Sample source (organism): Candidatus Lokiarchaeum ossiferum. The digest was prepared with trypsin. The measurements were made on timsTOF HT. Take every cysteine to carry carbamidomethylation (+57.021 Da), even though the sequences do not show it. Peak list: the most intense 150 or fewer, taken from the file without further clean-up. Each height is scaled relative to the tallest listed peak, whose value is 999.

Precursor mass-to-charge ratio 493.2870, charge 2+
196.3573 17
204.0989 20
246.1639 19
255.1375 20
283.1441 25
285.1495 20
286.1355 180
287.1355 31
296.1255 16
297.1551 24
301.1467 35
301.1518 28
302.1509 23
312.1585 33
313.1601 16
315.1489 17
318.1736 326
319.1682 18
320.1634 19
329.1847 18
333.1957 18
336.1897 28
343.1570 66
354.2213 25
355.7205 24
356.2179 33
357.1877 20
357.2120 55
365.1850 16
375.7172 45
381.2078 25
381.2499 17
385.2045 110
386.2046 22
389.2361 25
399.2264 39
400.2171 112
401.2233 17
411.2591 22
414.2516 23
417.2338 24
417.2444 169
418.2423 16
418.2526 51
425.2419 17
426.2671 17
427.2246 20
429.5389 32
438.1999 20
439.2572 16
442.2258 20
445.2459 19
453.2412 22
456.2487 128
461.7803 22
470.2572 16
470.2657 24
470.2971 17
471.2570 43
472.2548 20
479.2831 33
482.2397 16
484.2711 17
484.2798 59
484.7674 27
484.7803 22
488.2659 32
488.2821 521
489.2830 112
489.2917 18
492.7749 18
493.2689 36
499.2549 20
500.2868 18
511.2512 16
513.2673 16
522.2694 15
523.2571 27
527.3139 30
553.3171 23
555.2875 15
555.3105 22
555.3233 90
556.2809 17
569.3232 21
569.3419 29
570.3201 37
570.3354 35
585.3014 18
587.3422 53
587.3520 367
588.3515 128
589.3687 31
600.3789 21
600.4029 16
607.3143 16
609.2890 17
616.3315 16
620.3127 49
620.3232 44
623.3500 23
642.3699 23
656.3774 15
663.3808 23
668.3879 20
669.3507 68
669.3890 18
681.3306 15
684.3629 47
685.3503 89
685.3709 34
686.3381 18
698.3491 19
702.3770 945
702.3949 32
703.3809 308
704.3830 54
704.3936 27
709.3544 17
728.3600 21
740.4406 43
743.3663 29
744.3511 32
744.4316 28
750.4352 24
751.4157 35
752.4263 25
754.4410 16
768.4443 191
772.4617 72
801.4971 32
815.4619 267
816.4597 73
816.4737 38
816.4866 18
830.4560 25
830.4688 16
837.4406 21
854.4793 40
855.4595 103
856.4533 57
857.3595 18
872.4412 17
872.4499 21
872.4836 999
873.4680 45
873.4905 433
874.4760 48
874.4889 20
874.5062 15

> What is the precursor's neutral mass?
The neutral mass is 984.559 Da, from (m/z − 1.00728) × 2.

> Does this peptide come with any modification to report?
No modification to report.

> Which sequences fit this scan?
- IGIDVAVNGK [confident, 99%]

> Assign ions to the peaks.
y3-NH3 (301.1518), y3 (318.1736), b4-H2O (381.2078), internal GIDV (385.2045), internal GIDV isotope (386.2046), b4 (399.2264), y4-NH3 (400.2171), y4-NH3 isotope (401.2233), y4 (417.2444), y5-NH3 (471.2570), prec-H2O++ (484.2798), prec-NH3++ (484.7674), prec-H2O++ isotope (484.7803), y5 (488.2821), y5 isotope (489.2830), b6 (569.3232), y6-NH3 (570.3201), y6 (587.3520), y6 isotope (588.3515), b7 (668.3879), b7 isotope (669.3890), y7-H2O (684.3629), y7-NH3 (685.3503), y7-H2O isotope (685.3709), y7 (702.3770), y7 isotope (703.3809), y7 2nd isotope (704.3830), y8 (815.4619), y8 isotope (816.4597), y9-H2O (854.4793), y9-NH3 (855.4595), y9 (872.4836), y9 isotope (873.4905), y9 2nd isotope (874.4889)

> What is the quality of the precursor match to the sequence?
Theoretical m/z = 493.2875, thus error = -1.0 ppm.

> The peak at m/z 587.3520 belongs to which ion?
m/z 587.3520 is identified as y6, representing the last 6 residues (VAVNGK), charge 1+.

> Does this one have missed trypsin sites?
No missed sites.